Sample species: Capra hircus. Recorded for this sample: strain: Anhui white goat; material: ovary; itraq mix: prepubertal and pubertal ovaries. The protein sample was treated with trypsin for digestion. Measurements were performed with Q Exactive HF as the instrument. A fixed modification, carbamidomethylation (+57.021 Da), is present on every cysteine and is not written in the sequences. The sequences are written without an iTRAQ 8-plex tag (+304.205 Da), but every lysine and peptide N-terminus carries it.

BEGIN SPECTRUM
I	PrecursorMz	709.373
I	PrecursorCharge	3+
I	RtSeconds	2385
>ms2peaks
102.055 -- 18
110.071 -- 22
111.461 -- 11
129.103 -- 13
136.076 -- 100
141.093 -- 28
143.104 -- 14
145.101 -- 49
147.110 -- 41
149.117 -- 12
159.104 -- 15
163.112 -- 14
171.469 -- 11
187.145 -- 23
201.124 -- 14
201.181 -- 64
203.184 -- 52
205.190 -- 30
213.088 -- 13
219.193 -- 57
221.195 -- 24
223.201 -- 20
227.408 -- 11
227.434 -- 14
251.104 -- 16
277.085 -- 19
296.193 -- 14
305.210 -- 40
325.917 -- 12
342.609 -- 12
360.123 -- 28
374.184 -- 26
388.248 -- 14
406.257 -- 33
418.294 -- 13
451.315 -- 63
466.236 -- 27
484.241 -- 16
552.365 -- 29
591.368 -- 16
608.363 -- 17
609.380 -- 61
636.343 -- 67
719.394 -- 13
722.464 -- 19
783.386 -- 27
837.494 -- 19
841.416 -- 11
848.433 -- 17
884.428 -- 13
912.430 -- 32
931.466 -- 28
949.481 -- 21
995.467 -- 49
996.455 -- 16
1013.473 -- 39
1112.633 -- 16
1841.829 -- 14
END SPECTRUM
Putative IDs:
#1 TTEM[Oxidation]ETIYDLGTK (high)
PTMs: oxidation on M4 | Formula: C78[13C]14H152N20[15N]2O32S | Theoretical neutral mass: 2125.1074 Da | Explained intensity: 43% | Protein match: RuvB-like helicase (RUVBL2, A0A8C2XW35) | Location: 165-177 | Species: Capra hircus | Neutral mass: 2125.097 Da | Residues the ladder does not order: T2-E3, I7-Y8
Fragment annotation: immonium Y (136.076); b3 (636.343); y1 (451.315); y3 (609.380); b6-18 (995.467); cleaved tag (305.210); b6 (1013.473); b1 (406.257); b5 (912.430); y2 (552.365); b4 (783.386); y4 (722.464); y5 (837.494); immonium E (102.055); a3 (608.363); y3-18 (591.368); y3-18^2 (296.193); a5 (884.428)